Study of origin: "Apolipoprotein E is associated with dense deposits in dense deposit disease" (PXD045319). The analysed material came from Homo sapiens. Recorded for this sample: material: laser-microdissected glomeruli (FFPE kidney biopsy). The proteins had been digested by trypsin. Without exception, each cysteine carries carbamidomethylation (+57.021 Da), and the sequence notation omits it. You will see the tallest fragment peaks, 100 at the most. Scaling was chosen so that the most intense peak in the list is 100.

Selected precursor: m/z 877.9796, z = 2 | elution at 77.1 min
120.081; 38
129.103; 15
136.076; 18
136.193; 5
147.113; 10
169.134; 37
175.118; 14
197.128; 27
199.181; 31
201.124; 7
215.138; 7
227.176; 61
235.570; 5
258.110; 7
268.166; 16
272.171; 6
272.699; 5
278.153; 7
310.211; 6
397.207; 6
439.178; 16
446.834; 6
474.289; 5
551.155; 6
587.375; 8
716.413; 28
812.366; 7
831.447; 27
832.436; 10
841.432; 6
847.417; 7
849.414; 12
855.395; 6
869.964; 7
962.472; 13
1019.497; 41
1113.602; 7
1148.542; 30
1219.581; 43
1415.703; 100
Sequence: LLIPVAEGMN[Deamidated]EIWLR
Confidence: secure, 99%
Precursor error: +0.6 ppm
Share of listed intensity explained: 70%
Backbone bonds with an ion: 11 of 14
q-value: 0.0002
Fragment annotation:
| m/z | ion |
|---|---|
| 175.118 | y1 |
| 474.289 | y3 |
| 587.375 | y4 |
| 716.413 | y5 |
| 831.447 | y6 |
| 962.472 | y7 |
| 1019.497 | y8 |
| 1148.542 | y9 |
| 1219.581 | y10 |
| 1415.703 | y12 |
| 227.176 | b2 |
| 199.181 | a2 |
| 169.134 | PV-CO internal |
| 197.128 | PV internal |
| 258.110 | AEG internal |
| 268.166 | PVA internal |
| 310.211 | IPV internal |
| 397.207 | PVAE internal |